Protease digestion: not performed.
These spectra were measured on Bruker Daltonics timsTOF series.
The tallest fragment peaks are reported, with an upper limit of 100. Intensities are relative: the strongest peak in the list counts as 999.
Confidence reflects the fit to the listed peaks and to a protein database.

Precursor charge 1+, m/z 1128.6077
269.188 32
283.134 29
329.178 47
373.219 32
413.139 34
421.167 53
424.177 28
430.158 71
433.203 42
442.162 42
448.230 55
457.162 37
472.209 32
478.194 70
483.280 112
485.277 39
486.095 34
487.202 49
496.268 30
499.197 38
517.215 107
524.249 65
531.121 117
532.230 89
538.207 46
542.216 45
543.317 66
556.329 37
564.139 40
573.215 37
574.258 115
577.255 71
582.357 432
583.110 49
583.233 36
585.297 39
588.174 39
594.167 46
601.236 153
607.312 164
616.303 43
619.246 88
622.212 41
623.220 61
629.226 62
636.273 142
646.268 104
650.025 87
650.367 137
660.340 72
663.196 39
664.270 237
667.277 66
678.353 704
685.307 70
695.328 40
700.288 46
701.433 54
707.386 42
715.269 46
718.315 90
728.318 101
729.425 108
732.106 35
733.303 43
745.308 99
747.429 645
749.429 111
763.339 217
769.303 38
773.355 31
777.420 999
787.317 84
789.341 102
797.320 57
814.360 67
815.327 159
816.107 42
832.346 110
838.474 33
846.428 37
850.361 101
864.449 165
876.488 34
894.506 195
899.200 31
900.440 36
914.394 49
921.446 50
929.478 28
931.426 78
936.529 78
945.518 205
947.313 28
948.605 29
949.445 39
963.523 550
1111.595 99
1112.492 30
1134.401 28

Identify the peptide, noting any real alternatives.
YAFPKAVSVF (confidence 99%)

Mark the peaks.
650.37 [y6], 747.43 [y7 +P], 894.51 [y8 +F], 607.31 [b5], 678.35 [b6 +A], 777.42 [b7 +V], 864.45 [b8 +S], 963.52 [b9 +V], 729.43 [y7-H2O], 876.49 [y8-H2O], 660.34 [b6-H2O], 846.43 [b8-H2O], 945.52 [b9-H2O], 749.43 [a7], 373.22 [int(FPK)], 483.28 [int(PKAVS)], 582.36 [int(PKAVSV)]

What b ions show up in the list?
b5, b6, b7, b8 and b9.

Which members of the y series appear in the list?
y6, y7 and y8.

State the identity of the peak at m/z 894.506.
The ion at m/z 894.506 is y8, corresponding to the last 8 residues (FPKAVSVF), charge 1+.